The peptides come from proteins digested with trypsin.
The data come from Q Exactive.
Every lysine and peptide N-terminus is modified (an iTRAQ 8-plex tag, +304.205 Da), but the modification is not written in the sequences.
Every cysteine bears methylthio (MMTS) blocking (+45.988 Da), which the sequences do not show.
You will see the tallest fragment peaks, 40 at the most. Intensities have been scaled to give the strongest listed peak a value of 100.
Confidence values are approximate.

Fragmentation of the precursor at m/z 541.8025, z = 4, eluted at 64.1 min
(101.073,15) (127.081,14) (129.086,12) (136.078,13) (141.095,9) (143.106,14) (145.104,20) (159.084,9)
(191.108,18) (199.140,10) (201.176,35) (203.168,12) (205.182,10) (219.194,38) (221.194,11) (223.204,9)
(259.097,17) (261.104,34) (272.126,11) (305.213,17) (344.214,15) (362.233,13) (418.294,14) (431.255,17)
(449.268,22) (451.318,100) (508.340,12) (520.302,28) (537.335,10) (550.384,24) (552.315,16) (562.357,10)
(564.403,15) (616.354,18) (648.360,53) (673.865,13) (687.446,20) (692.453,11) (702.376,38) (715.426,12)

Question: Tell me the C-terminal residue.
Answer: Lysine (K)

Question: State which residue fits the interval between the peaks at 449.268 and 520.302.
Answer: The interval measures 71.034 and matches alanine (A), residue mass 71.037.

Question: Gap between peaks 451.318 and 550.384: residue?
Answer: Measured gap 99.066 versus residue mass 99.068: a match to valine (V).

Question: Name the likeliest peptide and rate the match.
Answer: GSAQLGDGASESLHVK (confidence 99%)

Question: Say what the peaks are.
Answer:
451.318 → y1 +K
550.384 → y2 +V
687.446 → y3 +H
552.315 → y7^2
616.354 → y9^2 +GA
673.865 → y10^2 +D
702.376 → y11^2 +G
362.233 → b1 +G
449.268 → b2 +S
520.302 → b3 +A
648.360 → b4 +Q
431.255 → b2-H2O
305.213 → cleaved tag

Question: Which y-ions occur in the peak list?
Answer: y1, y2, y3, y7, y9, y10 and y11.

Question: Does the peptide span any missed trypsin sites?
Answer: There are none.

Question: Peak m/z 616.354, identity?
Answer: m/z 616.354 corresponds to y9^2, i.e. the last 9 residues (GASESLHVK), charge 2+.

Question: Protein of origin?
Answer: Fructose-bisphosphate aldolase (Lalb_Chr17g0344841, A0A6A4PAK5, Lupinus albus), residues 339 to 354 (shared; other genes: 1).